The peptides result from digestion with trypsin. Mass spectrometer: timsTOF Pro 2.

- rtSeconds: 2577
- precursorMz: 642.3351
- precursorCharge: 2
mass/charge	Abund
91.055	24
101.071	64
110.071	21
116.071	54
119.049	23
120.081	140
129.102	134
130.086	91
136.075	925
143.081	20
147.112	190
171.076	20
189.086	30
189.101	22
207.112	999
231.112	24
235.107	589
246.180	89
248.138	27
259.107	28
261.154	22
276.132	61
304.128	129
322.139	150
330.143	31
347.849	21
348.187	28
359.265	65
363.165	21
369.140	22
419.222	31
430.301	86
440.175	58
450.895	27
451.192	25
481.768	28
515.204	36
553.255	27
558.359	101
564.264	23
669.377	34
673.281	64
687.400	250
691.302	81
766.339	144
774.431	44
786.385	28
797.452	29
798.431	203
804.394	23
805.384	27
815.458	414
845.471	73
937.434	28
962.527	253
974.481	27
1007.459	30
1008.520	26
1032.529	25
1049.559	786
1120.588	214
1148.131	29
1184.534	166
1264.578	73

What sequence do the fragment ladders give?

The precursor has m/z 642.3351 and charge 2+, which gives a neutral mass of 1282.656 Da.

In the y series, reading runs from the C-terminus and begins at water plus a proton (19.018):
y1 147.112: +128.094 = K
y2 246.180: +99.068 = V
y3 359.265: +113.085 = L/I
y4 430.301: +71.036 = A
y5 558.359: +128.058 = Q
y6 687.400: +129.041 = E
y7 815.458: +128.058 = Q
y8 962.527: +147.069 = F
y9 1049.559: +87.032 = S
y10 1120.588: +71.029 = A
Spacing between the final y ion and MH+: 163.07 = Y

The b-ion series, read from the N-terminus, with a start of 1.007 (one proton):
b2 235.107: +234.100 = a mass that would fit A + Y, or F + S, or H + P
b3 322.139: +87.032 = S

The spectrum is assigned to YASFQEQALVK, calculated mass 1282.656 Da. The ladders do not distinguish L from I.

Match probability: 99%
Assignments: {"Imm-Q": 101.071, "Imm-F": 120.081, "y1-H2O+": 129.102, "y1-NH3+": 130.086, "Imm-Y": 136.075, "y1+": 147.112, "a2+": 207.112, "b2+": 235.107, "y2+": 246.180, "internal FQ-CO": 248.138, "internal FQ": 276.132, "b3-H2O+": 304.128, "b3+": 322.139, "y3+": 359.265, "internal SFQ": 363.165, "y4+": 430.301, "b4-H2O+": 451.192, "y8++": 481.768, "y5+": 558.359, "y6+": 687.400, "y7-H2O+": 797.452, "y7-NH3+": 798.431, "y7+": 815.458, "y8+": 962.527, "y9-NH3+": 1032.529, "y9+": 1049.559, "y10+": 1120.588}